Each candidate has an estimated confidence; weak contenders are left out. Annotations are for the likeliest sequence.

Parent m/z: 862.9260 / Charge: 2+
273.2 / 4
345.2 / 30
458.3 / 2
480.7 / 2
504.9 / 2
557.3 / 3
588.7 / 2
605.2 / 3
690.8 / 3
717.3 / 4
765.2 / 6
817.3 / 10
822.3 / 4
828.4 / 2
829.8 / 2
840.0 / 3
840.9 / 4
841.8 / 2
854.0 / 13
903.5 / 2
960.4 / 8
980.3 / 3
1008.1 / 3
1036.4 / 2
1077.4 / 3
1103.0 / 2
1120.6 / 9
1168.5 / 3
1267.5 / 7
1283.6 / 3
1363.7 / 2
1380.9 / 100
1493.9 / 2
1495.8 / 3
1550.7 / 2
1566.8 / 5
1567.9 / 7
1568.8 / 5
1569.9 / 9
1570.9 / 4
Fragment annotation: [(458.3, "y_4"), (557.3, "y_5 +V"), (717.3, "y_6 +C[Carbamidomethyl]"), (903.5, "y_7 +W"), (960.4, "y_8 +G"), (1120.6, "y_9 +C[Carbamidomethyl]"), (1283.6, "y_10 +Y"), (1380.9, "y_11 +P"), (690.8, "y_11^2"), (605.2, "b_3 +[TMT6plex]-DPY"), (765.2, "b_4 +C[Carbamidomethyl]"), (822.3, "b_5 +G"), (1168.5, "b_7 +WC[Carbamidomethyl]"), (1267.5, "b_8 +V"), (1493.9, "b_10 +LL"), (1550.7, "b_11 +G"), (345.2, "y_3 or b_1"), (854.0, "parent-18^2")]
Ranking:
  [TMT6plex]-DPYC[Carbamidomethyl]GWC[Carbamidomethyl]VLLGR - almost certain, 99%
Theoretical neutral mass: 1723.8377 Da; Intensity explained: 71%; Cleavages seen: 10 of 11; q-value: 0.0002; Protein: Plexin-B1 (Plxnb1, Q8CJH3); Residues: 496-507; Species: Mus musculus; Precursor neutral mass: 1723.837 Da

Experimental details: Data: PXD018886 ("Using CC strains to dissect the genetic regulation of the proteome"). Organism of origin: Mus musculus. Experimental condition: material: liver; strain: Collaborative Cross inbred strains (mixed); mixed: 10 Collaborative Cross mice of both sexes plus pooled reference channel. The digesting enzyme was trypsin. Spectra from Orbitrap Fusion Lumos, fragmentation method CID. Fragment tolerance: 0.5 m/z.